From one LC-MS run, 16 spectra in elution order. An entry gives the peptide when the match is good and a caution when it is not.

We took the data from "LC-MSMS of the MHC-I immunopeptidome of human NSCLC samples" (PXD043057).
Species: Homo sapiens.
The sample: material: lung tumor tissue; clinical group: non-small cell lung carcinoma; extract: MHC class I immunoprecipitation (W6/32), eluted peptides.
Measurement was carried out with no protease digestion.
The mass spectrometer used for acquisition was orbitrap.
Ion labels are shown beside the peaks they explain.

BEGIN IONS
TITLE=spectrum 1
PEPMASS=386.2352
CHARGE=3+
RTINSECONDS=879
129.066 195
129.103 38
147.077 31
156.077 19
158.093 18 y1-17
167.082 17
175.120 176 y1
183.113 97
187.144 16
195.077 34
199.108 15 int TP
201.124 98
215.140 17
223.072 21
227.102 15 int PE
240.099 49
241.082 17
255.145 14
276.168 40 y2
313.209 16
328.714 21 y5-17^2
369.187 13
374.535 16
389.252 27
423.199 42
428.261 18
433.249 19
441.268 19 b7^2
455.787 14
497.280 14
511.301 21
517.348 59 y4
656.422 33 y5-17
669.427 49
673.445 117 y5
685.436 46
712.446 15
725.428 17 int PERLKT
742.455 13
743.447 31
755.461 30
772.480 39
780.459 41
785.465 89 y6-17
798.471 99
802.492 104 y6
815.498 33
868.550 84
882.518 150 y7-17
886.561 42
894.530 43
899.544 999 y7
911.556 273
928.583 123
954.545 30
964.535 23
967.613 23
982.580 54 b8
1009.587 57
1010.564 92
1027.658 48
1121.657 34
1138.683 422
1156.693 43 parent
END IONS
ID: RTPERLKTR
Estimated confidence: 98%
Competing matches: none found

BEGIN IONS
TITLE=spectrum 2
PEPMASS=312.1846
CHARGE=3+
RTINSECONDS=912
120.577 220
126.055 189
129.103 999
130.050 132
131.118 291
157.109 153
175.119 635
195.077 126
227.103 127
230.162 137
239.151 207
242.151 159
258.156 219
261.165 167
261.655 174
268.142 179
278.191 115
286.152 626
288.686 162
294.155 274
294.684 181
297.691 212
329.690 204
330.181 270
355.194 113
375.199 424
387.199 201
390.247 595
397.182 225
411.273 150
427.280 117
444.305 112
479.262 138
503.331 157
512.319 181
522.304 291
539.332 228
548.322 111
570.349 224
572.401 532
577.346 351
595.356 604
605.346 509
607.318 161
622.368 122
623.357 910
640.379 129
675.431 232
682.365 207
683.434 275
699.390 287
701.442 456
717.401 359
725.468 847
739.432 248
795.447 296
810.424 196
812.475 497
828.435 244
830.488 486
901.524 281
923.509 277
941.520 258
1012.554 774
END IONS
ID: unassigned

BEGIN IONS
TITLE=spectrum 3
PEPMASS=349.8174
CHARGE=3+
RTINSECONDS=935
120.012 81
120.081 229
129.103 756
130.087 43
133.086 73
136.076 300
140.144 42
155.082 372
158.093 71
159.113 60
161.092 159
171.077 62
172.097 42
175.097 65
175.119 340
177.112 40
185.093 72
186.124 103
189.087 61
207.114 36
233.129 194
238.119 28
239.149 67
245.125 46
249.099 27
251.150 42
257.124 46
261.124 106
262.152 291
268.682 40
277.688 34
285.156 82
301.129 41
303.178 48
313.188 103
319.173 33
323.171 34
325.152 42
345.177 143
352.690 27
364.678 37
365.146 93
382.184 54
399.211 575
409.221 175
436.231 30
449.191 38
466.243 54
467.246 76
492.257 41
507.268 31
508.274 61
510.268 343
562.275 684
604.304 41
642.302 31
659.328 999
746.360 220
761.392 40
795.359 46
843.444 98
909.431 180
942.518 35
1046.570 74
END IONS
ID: no reliable match

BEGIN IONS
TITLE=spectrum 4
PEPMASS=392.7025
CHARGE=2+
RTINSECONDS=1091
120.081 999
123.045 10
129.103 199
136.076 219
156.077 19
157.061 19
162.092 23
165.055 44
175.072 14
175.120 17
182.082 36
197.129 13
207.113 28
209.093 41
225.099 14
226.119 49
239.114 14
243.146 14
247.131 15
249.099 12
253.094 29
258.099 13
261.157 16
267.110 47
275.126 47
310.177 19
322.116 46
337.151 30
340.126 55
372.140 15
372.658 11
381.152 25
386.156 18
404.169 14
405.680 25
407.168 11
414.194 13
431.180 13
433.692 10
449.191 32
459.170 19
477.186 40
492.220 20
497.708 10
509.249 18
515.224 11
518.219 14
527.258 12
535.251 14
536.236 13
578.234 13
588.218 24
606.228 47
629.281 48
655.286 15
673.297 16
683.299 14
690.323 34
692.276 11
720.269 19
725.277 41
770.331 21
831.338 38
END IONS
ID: no reliable match

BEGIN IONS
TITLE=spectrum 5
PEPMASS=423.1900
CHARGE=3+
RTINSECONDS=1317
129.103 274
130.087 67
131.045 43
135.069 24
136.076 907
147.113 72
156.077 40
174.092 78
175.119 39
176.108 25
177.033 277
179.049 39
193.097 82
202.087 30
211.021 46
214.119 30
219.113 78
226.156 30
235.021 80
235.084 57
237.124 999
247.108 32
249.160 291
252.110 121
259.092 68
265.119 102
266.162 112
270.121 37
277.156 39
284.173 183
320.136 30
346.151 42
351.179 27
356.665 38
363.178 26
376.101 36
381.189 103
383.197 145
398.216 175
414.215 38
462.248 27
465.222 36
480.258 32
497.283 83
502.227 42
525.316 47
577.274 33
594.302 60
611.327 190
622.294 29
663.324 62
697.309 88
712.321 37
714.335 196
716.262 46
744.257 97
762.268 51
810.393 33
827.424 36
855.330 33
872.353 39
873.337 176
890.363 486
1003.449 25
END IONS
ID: no peptide assigned

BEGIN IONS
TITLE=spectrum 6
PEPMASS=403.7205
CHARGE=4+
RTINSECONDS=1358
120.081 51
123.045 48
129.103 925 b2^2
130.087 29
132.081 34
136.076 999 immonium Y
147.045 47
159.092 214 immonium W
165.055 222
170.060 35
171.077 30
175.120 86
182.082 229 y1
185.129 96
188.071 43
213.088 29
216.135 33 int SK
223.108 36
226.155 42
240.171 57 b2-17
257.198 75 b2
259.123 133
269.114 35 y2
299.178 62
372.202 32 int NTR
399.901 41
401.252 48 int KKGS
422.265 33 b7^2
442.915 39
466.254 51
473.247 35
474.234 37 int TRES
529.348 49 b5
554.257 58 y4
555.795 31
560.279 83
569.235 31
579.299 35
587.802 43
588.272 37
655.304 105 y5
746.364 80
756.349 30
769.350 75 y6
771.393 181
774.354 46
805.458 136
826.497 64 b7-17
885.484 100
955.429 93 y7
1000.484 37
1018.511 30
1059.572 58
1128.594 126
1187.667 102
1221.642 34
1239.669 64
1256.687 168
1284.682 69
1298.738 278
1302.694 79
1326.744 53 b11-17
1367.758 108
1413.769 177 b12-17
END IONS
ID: KKKGSKWNTRESY
Estimated confidence: 99%
Competing matches: none found

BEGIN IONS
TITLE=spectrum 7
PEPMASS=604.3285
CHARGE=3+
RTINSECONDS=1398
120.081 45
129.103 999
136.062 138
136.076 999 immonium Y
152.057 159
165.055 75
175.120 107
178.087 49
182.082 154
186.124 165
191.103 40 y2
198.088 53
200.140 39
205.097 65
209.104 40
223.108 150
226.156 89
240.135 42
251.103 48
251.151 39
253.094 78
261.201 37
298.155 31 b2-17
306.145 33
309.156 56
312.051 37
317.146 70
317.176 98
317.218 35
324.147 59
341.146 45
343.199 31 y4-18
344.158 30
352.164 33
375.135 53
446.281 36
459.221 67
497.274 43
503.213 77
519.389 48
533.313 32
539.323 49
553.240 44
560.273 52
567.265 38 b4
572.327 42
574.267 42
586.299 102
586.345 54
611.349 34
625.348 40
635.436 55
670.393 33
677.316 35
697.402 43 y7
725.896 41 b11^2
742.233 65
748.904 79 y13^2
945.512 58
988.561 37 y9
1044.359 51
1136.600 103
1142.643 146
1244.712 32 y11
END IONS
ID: KWHDKQYKKAHLGTA
Estimated confidence: 90%
Competing matches: none found

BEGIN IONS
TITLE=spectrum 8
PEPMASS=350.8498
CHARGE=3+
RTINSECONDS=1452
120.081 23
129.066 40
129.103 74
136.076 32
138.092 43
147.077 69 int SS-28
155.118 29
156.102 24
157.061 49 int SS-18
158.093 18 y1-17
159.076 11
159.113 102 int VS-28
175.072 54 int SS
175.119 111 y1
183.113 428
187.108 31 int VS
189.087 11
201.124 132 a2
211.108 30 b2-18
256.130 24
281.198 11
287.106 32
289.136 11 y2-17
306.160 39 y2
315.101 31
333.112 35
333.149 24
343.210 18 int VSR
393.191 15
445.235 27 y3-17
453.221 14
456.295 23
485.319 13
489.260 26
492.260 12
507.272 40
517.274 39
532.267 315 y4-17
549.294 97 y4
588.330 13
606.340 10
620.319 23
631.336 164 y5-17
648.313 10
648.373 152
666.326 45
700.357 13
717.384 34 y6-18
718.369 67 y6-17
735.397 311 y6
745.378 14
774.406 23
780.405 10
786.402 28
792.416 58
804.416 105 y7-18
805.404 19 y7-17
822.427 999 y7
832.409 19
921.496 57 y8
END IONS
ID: EVSSVSRMR
Estimated confidence: 99%
Competing matches: none found

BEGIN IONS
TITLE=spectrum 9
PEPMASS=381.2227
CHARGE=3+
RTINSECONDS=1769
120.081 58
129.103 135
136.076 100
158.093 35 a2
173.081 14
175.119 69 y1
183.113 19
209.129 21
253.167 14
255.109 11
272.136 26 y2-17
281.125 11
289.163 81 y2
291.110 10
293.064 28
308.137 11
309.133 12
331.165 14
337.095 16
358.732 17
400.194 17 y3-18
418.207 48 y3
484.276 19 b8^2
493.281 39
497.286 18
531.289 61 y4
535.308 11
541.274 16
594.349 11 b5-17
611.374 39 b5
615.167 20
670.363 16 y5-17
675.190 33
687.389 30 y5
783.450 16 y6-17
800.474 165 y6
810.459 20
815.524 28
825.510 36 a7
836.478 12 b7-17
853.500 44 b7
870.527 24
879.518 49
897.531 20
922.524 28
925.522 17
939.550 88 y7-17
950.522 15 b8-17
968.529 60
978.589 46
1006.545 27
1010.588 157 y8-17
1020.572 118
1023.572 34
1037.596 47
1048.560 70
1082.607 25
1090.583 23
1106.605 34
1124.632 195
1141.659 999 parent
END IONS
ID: NARLRLENR
Estimated confidence: 99%
Competing matches: none found

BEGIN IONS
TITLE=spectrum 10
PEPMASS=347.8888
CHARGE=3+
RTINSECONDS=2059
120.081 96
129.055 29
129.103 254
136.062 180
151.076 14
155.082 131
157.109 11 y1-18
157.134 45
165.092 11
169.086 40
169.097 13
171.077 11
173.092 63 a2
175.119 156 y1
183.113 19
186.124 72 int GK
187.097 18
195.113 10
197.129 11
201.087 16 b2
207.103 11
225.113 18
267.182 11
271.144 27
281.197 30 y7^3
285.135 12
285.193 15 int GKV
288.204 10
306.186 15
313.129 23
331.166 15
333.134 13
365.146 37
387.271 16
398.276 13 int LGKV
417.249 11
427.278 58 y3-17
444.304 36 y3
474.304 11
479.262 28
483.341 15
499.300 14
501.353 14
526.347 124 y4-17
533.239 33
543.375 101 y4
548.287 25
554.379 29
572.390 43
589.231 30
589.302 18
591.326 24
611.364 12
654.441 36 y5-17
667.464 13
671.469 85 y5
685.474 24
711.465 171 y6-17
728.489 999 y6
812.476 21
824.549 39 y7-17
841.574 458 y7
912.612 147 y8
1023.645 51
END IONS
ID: EALGKVIRR
Estimated confidence: 99%
Competing matches: none found

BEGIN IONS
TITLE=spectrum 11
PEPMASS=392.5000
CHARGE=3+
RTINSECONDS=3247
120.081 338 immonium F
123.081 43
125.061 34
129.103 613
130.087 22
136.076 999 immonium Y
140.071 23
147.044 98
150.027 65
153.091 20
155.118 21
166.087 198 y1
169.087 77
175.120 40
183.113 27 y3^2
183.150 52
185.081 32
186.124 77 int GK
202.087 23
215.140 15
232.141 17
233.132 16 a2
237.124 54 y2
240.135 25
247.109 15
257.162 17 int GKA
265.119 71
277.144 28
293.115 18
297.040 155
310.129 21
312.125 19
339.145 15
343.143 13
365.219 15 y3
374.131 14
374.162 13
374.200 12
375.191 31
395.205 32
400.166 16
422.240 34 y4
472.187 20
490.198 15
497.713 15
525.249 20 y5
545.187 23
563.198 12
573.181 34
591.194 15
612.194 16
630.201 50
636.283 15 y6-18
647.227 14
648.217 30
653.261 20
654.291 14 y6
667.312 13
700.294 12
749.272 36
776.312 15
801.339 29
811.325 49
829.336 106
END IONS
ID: PYACSECGKAF
Estimated confidence: 90%
Competing matches: none found

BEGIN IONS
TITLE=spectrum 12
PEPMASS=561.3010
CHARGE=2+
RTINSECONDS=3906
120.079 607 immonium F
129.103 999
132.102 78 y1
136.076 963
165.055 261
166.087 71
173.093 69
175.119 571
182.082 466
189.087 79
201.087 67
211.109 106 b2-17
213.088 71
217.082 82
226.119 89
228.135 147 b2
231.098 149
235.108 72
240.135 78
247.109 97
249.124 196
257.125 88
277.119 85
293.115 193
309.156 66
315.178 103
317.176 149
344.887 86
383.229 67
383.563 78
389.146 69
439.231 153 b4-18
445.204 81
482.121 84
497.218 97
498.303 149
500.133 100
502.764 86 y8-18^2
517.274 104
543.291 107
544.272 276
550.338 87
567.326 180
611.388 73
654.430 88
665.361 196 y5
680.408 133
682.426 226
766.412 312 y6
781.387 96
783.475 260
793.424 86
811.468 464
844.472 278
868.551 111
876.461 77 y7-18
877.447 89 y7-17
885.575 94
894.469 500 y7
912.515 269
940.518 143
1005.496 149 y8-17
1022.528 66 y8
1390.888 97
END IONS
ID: VQQTFRTEI
Estimated confidence: 95%
Competing matches: none found

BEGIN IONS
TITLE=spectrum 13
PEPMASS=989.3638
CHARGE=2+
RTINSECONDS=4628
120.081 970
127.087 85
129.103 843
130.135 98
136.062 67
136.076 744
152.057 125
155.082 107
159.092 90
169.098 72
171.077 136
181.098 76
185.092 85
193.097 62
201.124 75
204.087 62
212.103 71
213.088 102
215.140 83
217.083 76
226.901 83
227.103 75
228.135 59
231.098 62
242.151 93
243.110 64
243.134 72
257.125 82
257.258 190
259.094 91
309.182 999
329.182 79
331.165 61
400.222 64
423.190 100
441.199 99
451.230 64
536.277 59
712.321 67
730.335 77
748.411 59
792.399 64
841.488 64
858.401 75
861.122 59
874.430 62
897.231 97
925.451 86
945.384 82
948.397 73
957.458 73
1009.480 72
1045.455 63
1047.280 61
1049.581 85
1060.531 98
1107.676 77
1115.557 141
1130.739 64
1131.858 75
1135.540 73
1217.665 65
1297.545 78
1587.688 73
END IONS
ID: unassigned

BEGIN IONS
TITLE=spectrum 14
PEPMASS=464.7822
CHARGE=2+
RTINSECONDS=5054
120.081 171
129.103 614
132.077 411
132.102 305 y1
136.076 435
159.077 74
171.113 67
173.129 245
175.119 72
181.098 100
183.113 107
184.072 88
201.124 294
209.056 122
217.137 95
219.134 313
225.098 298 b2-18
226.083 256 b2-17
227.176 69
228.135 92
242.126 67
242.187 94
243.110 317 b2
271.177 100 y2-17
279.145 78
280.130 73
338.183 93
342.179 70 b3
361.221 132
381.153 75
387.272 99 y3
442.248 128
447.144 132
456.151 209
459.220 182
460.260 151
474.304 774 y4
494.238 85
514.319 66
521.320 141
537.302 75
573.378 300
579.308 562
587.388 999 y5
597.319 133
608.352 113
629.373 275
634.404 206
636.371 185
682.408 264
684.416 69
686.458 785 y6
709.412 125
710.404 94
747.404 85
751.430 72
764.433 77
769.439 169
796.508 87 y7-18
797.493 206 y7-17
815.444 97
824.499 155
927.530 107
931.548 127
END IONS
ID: NQVLSVRI
Estimated confidence: 95%
Competing matches: none found

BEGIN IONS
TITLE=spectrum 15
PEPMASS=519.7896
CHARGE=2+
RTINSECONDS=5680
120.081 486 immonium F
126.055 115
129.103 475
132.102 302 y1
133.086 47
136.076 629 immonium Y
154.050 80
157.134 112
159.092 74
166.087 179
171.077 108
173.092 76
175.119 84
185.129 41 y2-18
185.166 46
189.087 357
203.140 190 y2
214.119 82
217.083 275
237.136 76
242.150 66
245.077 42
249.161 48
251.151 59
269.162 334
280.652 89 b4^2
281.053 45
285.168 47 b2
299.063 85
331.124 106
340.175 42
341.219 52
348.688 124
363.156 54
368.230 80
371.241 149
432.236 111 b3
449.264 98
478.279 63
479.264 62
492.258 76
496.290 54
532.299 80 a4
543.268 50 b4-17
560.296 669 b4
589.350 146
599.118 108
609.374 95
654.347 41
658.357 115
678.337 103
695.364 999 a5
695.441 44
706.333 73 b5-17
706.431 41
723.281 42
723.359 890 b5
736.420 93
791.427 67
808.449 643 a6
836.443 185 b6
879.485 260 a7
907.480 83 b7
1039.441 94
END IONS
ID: RQFQYIAI
Estimated confidence: 95%
Competing matches: none found
Looks chimeric with: SENVLQVHL (2+), giving b2 217.083, y2 269.162, b3 331.124, y3 368.230, y4 496.290, y5 609.374

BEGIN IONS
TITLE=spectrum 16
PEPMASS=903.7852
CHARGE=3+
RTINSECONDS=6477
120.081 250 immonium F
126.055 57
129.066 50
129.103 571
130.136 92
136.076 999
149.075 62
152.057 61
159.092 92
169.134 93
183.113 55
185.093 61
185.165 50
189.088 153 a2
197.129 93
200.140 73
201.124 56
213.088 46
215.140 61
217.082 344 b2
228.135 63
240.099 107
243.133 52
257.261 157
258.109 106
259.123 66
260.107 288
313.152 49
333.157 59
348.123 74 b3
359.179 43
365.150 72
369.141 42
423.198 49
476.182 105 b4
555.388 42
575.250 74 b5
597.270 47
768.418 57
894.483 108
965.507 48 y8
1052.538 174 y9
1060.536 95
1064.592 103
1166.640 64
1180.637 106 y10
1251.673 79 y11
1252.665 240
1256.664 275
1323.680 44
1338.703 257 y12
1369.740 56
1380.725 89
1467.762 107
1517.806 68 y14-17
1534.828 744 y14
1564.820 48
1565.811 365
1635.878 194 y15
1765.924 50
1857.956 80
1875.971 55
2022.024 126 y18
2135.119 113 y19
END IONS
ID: SEMQVIEQETPVSAKSSRSQLDLF
Estimated confidence: 99%
Competing matches: none found